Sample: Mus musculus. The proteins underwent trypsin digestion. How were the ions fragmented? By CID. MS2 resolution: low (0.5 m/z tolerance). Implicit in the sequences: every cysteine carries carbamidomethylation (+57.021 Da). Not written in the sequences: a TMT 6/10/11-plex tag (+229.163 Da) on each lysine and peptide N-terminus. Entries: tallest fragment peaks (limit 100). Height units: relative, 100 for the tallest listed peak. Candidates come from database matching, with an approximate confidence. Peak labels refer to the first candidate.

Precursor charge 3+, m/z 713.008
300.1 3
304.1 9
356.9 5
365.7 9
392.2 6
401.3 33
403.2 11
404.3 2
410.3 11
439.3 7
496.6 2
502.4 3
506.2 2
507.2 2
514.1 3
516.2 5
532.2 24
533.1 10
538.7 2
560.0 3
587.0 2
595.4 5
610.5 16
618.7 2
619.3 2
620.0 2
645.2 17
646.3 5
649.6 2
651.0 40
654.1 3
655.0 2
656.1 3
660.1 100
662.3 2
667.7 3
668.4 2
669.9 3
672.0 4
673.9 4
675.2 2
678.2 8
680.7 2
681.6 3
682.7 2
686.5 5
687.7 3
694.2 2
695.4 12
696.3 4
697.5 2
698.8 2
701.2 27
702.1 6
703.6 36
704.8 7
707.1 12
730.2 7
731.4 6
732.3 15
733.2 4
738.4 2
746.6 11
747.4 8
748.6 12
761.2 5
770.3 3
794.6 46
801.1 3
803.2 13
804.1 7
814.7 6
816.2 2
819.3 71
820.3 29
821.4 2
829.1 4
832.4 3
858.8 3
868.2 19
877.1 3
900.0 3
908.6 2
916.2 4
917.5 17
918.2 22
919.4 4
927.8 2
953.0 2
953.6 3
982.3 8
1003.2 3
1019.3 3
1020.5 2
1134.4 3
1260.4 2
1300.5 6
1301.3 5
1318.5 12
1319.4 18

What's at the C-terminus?
That is arginine (R).

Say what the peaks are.
304.1 (y2) | 403.2 (y3) | 404.3 (y3 M+1) | 410.3 (b7++) | 532.2 (y4 or b4) | 610.5 (b11++) | 645.2 (y5) | 646.3 (y5 M+1) | 660.1 (y12++) | 667.7 (b12++) | 695.4 (y13++) | 703.6 (b13++) | 707.1 (p-H2O+++) | 732.3 (y6) | 733.2 (y6 M+1) | 746.6 (b14++) | 794.6 (b15-H2O++ or y15-H2O++) | 819.3 (b7) | 820.3 (b7 M+1) | 868.2 (b16++) | 917.5 (b17++) | 918.2 (y8) | 919.4 (y8 M+1) | 982.3 (b18++) | 1019.3 (y9) | 1020.5 (y9 M+1) | 1134.4 (y10) | 1300.5 (y12-H2O) | 1301.3 (y12-H2O M+1) | 1318.5 (y12)

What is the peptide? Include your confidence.
GSGTESAPSDTDASLEVER - near certain, 99%

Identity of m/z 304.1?
It is y2 at m/z 304.1: the last 2 residues (ER), charge 1+.